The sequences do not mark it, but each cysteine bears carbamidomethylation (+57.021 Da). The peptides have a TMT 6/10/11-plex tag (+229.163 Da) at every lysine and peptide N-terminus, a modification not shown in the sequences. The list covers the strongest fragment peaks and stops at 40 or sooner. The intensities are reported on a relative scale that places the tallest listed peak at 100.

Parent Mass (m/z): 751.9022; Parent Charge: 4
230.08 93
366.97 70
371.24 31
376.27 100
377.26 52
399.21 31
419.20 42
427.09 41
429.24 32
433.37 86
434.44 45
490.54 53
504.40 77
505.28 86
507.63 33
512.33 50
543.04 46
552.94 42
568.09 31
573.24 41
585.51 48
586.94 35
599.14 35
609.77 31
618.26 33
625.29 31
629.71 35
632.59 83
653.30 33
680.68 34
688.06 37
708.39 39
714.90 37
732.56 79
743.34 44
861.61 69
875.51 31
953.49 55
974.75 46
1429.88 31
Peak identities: 376.27 (y(1) +K); 433.37 (y(2) +G); 504.40 (y(3) +A); 632.59 (y(4) +Q); 875.51 (y(6) +DQ); 585.51 (b(3) +VQQ); 714.90 (b(11) 2+); 732.56 (b(4) or y(11) 2+)
Candidate sequences:
1. VQQM[+15.9949]IGQIDGLISQLEMDQQAGK - 90%
Chemical formula: C122[13C]8H220N32[15N]2O42S2
Backbone bonds with an ion: 7 of 22
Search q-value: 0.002
Observed mass: 3003.580 Da
Residues the ladder does not order: V1-Q3, M4-L11, I12-M17, D18-Q19

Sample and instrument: Species of origin: Homo sapiens. Peptides were generated by digestion with trypsin. Run on Orbitrap Fusion, fragmented with HCD. Expect fragment mass errors of up to 0.5 m/z.